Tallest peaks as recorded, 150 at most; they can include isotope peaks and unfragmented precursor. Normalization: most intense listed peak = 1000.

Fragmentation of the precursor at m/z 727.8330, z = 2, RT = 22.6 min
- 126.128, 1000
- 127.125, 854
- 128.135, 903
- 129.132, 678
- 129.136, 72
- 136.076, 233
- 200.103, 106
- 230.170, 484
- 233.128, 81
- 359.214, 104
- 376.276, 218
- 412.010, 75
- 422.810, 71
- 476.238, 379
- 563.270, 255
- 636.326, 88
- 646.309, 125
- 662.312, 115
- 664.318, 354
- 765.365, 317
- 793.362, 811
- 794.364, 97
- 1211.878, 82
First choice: (tmt)-MDSTEPPYSQA
ID confidence: highly likely, 90%
Alternative assignments: none in contention
Modifications: a TMT 6/10/11-plex tag on the N-terminus; Formula: C59[13C]4H96N13[15N]O23S; Error: -5.7 ppm; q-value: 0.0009; Observed mass: 1453.651 Da; Peptide ends: one end was not made by the enzyme; Residues the ladder does not order: M1-D2, P6-A11
Matched peaks:
ion	m/z
reporter ion	126.128
reporter ion	127.125
reporter ion	128.135
reporter ion	129.132
reporter ion	129.136
Imm-Y	136.076
y2-H2O	200.103
cleaved tag	230.170
b2	476.238
b3	563.270
a4	636.326
b4-H2O	646.309
y6	662.312
b4	664.318
a5	765.365
b5	793.362
b5 M+1	794.364

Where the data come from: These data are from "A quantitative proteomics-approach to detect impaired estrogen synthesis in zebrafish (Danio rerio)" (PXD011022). Sample: Danio rerio. Experimental condition: material: liver; time: 21 days exposure. Digestion: trypsin. The peptides were measured on Q Exactive.